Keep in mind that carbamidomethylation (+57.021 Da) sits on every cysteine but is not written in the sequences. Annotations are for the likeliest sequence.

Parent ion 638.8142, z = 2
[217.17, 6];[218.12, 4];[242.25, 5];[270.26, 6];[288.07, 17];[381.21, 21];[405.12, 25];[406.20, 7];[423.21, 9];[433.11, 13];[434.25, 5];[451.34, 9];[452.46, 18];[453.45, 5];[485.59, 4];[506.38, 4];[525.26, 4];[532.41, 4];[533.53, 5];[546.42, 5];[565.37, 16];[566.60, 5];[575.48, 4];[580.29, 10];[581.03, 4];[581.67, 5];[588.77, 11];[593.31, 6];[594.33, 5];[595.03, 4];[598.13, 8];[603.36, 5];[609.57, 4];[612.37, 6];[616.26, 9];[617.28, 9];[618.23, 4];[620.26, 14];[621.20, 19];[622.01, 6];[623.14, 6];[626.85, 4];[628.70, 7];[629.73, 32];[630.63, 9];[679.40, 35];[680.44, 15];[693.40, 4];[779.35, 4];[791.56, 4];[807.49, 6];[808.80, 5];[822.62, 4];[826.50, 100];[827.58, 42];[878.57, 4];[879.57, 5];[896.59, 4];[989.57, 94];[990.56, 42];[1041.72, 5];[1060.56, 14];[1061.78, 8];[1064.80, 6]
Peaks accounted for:
  381.21 y3 +YAK
  452.46 y4 +A
  565.37 y5 +L
  679.40 y6 +N
  826.50 y7 +F
  989.57 y8 +Y
  1060.56 y9 +A
  217.17 b2 +TD
  288.07 b3 +A
  451.34 b4 +Y
  598.13 b5 +F
  896.59 b8 +NLA
  270.26 b3-H2O
  433.11 b4-H2O
  580.29 b5-H2O
  807.49 b7-H2O
  423.21 a4
  629.73 parent-H2O^2
  453.45 y4 13C
  680.44 y6 13C
  827.58 y7 13C
  990.56 y8 13C
First choice: TDAYFNLAYAK [firm, 99%]
Modified residues: none
Formula: C60H85N13O18
Error: +0.2 ppm
Explained intensity: 66%
Bonds covered: 7 of 10
Order not fixed by the main ion series: T1-D2, Y9-K11

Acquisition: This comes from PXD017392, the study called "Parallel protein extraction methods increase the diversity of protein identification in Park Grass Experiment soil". The study tests whether combining two parallel protein extraction methods, a heat/thaw/phenol/chloroform method and a surfactant-based method, increases the diversity of proteins identified from grassland soil with a well-sequenced metagenome. Soil from a control plot was extracted, and label-free LC-MS/MS was searched against a metagenome-derived database. The sample: organism: uncultivated soil bacteria; material: soil (bacterial protein); setting: grassland soil, untreated control area, 5-10 cm depth. Digestion of the proteins employed trypsin. Mass spectrometer: LTQ Orbitrap. Fragment tolerance: 0.5 m/z.